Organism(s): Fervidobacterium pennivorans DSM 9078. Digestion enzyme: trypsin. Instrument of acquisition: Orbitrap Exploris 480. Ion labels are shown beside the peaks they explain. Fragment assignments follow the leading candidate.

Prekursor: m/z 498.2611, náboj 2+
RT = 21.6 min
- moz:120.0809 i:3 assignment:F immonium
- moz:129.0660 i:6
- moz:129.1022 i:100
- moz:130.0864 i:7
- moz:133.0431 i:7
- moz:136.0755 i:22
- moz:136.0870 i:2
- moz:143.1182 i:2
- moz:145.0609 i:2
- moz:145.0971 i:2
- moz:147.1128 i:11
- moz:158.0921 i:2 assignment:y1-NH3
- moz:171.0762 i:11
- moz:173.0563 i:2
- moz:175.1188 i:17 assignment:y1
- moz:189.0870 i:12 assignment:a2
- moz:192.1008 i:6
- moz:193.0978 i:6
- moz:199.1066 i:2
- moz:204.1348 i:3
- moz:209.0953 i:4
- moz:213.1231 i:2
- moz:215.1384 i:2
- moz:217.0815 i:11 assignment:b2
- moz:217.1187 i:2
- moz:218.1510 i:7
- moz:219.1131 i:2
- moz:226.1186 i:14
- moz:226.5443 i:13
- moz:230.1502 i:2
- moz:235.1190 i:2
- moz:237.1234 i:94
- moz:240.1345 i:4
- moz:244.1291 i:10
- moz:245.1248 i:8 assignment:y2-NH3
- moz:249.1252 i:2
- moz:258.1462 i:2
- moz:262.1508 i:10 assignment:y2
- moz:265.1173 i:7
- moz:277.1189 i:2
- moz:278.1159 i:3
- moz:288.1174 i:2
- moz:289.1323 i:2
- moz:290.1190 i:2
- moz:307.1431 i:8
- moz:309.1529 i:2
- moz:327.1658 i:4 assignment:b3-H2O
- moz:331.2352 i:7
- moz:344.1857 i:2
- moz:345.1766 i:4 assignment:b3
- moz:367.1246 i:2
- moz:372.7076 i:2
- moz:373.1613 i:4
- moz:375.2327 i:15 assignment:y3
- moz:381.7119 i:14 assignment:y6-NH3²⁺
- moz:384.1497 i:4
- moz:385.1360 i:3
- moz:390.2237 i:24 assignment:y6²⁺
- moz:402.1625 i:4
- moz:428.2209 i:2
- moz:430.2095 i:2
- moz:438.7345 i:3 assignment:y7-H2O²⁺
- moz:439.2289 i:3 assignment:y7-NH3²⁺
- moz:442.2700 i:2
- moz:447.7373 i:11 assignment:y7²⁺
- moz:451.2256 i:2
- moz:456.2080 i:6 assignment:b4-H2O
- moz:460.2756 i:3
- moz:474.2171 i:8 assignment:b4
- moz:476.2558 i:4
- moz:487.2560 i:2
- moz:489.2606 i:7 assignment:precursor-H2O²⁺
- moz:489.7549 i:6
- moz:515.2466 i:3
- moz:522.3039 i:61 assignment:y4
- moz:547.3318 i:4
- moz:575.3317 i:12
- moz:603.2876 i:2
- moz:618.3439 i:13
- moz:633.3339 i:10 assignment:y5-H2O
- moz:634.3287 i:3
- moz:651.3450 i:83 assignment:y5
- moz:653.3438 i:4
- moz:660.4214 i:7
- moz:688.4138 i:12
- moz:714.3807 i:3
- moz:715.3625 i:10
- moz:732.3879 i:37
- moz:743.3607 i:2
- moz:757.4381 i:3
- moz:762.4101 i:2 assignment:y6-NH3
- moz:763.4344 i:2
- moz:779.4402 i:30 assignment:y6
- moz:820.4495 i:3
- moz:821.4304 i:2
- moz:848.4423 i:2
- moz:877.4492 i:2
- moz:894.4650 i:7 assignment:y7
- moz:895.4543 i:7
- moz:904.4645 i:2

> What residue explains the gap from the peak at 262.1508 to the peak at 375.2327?
A gap of 113.0819 fits leucine or isoleucine (L/I), residue mass 113.0841.

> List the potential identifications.
TDKEFLSR 99%
Probable second peptide in the scan: TYNGTELAK, 2+, precursor 498.75. Ions: y1 (147.11), y2 (218.15), b2 (265.12), y3 (331.24), y4 (460.28), y6 (618.34), y7 (732.39), y8 (895.45)